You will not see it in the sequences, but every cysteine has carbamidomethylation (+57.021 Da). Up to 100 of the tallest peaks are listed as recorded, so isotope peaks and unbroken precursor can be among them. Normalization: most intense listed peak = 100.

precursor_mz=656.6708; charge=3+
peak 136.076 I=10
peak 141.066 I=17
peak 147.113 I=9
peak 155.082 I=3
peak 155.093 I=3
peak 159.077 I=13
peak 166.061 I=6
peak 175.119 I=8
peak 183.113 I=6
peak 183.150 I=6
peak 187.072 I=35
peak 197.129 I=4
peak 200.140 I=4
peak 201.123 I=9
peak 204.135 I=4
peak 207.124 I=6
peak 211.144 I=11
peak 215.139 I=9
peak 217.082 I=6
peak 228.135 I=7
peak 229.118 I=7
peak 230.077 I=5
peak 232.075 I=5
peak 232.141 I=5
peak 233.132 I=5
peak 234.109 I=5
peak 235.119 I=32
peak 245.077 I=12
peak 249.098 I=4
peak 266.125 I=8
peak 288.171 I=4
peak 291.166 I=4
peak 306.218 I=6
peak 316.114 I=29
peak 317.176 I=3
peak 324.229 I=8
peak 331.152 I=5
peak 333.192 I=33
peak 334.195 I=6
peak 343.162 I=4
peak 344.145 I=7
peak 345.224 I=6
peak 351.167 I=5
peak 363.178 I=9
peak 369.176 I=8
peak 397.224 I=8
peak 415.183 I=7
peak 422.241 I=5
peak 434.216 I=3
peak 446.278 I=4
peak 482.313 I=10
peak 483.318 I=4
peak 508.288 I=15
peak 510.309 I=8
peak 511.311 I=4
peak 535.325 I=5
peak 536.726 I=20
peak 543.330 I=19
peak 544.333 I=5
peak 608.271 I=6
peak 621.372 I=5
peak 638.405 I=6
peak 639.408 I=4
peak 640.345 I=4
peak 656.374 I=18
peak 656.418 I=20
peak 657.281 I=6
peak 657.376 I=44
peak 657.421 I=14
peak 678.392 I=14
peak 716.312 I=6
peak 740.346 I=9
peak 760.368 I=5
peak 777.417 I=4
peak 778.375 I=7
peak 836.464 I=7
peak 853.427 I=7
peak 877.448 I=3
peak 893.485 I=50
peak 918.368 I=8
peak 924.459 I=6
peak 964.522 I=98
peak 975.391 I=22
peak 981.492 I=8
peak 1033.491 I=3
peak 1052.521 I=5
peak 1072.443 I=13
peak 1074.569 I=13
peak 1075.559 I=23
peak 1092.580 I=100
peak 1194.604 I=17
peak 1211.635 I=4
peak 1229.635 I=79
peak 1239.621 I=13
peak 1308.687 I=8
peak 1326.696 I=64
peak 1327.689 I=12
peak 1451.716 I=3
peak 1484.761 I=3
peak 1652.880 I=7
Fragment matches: 136.08: Imm-Y, 159.08: a2, 175.12: y1, 187.07: b2, 200.14: int. LN-CO, 201.12: int. EV-CO, 207.12: int. PH-CO, 217.08: int. DE-CO, 228.14: int. LN, 229.12: int. EV, 232.14: y2, 235.12: int. PH, 245.08: int. DE, 266.13: int. HQ, 316.11: b3, 344.15: int. DEV, 345.22: y3, 363.18: int. PHQ, 415.18: b4, 434.22: int. PHQA, 508.29: y4, 621.37: y5, 678.39: y6, 777.42: y15^2, 836.46: y8, 893.49: y9, 964.52: y10, 1074.57: y11-H2O, 1075.56: y11-NH3, 1092.58: y11, 1211.64: y12-H2O, 1229.64: y12, 1308.69: y13-H2O, 1326.70: y13, 1327.69: y13+i, 1652.88: y16
Putative peptide: ADEVLNPHQAGGTGIYLGR, 0.99
Modifications: none
Elemental formula: C85H134N26O28
Theoretical neutral mass: 1966.9861 Da
Precursor error: +2.3 ppm
Share of listed intensity explained: 57%
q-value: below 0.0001

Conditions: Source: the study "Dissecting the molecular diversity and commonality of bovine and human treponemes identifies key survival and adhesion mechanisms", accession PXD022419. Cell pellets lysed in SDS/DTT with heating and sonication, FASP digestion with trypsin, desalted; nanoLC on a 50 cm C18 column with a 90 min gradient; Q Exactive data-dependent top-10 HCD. Recorded for this sample: organism: Treponema phagedenis; material: cell pellet. The protein sample was treated with trypsin for digestion. Acquisition instrument: Q Exactive.